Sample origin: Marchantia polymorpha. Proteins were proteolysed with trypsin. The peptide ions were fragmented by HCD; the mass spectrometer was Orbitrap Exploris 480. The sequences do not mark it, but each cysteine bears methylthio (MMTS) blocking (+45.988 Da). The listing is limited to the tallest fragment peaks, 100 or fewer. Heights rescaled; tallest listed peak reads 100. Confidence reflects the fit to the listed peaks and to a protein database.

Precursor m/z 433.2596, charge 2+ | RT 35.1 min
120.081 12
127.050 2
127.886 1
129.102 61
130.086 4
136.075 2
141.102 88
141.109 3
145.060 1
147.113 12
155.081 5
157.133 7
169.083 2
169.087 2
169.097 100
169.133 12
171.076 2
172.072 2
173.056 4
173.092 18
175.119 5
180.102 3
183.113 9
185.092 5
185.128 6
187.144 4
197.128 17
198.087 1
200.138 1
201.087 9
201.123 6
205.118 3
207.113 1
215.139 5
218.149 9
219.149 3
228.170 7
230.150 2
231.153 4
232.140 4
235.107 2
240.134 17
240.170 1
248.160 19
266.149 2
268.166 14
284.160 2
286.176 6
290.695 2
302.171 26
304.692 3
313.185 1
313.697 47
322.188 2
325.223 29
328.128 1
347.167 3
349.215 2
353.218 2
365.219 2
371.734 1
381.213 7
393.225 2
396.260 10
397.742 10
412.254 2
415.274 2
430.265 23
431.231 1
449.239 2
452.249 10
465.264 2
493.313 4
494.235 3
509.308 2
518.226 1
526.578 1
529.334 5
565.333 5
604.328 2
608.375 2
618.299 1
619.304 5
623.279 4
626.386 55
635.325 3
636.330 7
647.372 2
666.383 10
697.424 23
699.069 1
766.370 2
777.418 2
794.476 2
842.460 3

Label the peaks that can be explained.
a2+: 141.102
b2+: 169.097
internal PV-CO: 169.133
internal PS: 185.092
internal PV: 197.128
y2+: 205.118
internal VK: 228.170
b3+: 240.134
internal PAP: 266.149
internal APV: 268.166
y3-H2O+: 284.160
y3+: 302.171
y6-H2O++: 304.692
internal KPS: 313.185
y6++: 313.697
internal PVK: 325.223
y7++: 349.215
internal PAPV: 365.219
internal APVK: 396.260
y8++: 397.742
y4-H2O+: 412.254
y4+: 430.265
internal PAPVK: 493.313
internal PVKPS: 509.308
y5+: 529.334
y6-H2O+: 608.375
y6+: 626.386
y7+: 697.424
y8+: 794.476

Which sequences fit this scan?
1. APAPVKPSV: 99%

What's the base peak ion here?
mz=169.097; ion=b2+; description=the first 2 residues (AP), charge 1+